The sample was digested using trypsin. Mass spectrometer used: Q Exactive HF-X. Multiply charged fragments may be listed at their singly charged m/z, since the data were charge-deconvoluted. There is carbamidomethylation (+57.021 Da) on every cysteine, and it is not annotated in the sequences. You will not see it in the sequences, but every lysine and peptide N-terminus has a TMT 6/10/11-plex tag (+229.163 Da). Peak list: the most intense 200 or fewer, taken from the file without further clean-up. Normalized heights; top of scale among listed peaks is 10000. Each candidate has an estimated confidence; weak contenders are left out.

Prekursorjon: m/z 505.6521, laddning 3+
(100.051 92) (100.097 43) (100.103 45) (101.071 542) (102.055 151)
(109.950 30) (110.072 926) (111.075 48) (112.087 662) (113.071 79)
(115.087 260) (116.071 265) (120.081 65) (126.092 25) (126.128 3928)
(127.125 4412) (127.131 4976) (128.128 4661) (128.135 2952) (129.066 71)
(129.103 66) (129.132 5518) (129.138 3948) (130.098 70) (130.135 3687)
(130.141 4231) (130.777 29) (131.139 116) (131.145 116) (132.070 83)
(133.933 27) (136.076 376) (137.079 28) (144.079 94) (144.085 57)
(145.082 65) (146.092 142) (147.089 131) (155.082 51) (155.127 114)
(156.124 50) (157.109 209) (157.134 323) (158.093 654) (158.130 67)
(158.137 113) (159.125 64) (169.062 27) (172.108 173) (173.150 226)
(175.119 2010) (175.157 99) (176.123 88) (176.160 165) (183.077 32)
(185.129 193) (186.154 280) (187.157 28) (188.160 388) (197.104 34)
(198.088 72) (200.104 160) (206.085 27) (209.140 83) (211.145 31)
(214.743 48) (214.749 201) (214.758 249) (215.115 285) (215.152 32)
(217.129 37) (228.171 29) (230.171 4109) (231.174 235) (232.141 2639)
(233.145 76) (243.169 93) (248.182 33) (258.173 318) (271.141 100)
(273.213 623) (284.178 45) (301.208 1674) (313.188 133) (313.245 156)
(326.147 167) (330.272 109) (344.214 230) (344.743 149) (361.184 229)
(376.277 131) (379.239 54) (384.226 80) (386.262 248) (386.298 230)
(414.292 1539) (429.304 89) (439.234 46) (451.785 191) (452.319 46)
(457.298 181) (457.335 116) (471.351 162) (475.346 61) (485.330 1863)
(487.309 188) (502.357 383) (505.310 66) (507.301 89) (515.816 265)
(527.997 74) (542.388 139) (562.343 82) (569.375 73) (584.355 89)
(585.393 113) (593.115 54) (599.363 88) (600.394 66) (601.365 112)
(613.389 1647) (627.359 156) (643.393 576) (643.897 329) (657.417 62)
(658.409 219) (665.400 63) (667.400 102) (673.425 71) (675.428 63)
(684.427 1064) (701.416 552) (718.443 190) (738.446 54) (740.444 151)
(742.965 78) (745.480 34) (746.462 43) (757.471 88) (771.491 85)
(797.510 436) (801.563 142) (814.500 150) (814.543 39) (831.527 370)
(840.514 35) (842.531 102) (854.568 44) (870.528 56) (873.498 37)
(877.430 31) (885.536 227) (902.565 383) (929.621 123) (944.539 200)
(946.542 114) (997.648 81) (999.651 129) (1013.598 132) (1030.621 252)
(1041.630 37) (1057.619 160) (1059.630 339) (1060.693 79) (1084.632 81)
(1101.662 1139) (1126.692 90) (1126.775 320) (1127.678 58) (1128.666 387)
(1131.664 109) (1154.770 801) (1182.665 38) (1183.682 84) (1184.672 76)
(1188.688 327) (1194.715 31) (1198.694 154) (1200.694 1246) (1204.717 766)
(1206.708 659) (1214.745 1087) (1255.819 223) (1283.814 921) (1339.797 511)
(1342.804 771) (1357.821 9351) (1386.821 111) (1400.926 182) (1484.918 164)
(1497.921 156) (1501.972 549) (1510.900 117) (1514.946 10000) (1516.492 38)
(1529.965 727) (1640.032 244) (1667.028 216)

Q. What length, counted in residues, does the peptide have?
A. 10 residues long.

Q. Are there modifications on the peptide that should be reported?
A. Nope.

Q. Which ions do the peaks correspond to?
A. 175.119 [y1 +R], 232.141 [y2 +G], 361.184 [y3 +E], 718.443 [y4 +K], 831.527 [y5 +L], 902.565 [y6 +A], 451.785 [y6 2+], 1030.621 [y7 +Q], 515.816 [y7 2+], 344.214 [y7 3+], 1101.662 [y8 +A], 1214.745 [y9 +L], 301.208 [b1 +A], 414.292 [b2 +L], 485.330 [b3 +A], 613.389 [b4 +Q], 684.427 [b5 +A], 797.510 [b6 +L], 1154.770 [b7 +K], 1283.814 [b8 +E], 157.109 [y1-H2O], 158.093 [y1-NH3], 215.115 [y2-NH3], 701.416 [y4-NH3], 814.500 [y5-NH3], 885.536 [y6-NH3], 1013.598 [y7-NH3], 507.301 [y7-NH3 2+], 1084.632 [y8-NH3], 599.363 [y9-NH3 2+], 667.400 [b5-NH3], 569.375 [b7-NH3 2+], 273.213 [a1], 386.298 [a2], 457.335 [a3], 585.393 [a4], 1126.775 [a7], 1255.819 [a8], 1514.946 [p], 271.141 [internal-AQA], 313.188 [internal-LAQ], 384.226 [internal-LAQA], 542.388 [internal-ALK], 600.394 [internal-LKE], 657.417 [internal-LKEG], 101.071 [Q immonium], 102.055 [E immonium], 112.087 [R-NH3 immonium], 230.171 [whole tag], 126.128 [tag reporter], 127.125 [tag reporter], 127.131 [tag reporter], 128.128 [tag reporter], 128.135 [tag reporter], 129.132 [tag reporter], 129.138 [tag reporter], 130.135 [tag reporter], 130.141 [tag reporter], 131.139 [tag reporter], 131.145 [tag reporter], 176.123 [y1 13C], 231.174 [whole tag 13C], 233.145 [y2 13C]

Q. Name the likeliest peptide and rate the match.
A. ALAQALKEGR (99%)